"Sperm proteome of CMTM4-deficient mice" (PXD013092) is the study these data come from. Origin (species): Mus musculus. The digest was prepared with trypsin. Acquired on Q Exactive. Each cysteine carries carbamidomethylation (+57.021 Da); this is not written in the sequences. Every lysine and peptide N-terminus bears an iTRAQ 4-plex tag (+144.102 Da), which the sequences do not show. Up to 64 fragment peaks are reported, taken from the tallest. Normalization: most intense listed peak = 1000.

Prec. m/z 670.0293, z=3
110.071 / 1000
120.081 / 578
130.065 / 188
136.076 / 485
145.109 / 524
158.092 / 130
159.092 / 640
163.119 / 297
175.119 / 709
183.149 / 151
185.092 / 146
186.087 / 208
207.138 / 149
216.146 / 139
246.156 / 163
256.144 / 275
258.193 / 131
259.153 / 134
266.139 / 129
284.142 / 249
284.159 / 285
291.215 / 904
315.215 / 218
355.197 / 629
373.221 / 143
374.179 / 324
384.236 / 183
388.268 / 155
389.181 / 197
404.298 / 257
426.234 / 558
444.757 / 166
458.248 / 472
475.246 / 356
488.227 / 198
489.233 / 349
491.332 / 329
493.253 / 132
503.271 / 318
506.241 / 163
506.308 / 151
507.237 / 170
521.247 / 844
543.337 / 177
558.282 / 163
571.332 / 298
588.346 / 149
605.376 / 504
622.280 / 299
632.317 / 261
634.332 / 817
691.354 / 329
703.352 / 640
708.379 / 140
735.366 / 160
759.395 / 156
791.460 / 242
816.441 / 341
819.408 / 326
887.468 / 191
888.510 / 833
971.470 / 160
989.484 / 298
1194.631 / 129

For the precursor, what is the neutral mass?
2007.066 Da, from (m/z − 1.00728) × 3.

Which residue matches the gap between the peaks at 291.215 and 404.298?
Taking the difference yields 113.083, in agreement with leucine or isoleucine (L/I), residue mass 113.084.

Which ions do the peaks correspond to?
y1 = 291.215 | y2 = 404.298 | y3 = 491.332 | y4 = 605.376 | y5 = 791.460 | y6 = 888.510 | y6(2+) = 444.757 | b1 = 259.153 | b2 = 374.179 | b3 = 521.247 | b4 = 634.332 | b5 = 691.354 | b6 = 819.408 | y4-NH3 = 588.346 | b8-H2O = 989.484 | a3 = 493.253 | immonium F = 120.081 | immonium W = 159.092 | cleaved tag = 145.109

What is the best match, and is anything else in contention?
NDFIGQSTIPWNSLK (prob. 0.99)

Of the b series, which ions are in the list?
b1, b2, b3, b4, b5 and b6.

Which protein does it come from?
1-phosphatidylinositol 4,5-bisphosphate phosphodiesterase delta-1 (Plcd1, Q8R3B1), residues 713 to 727.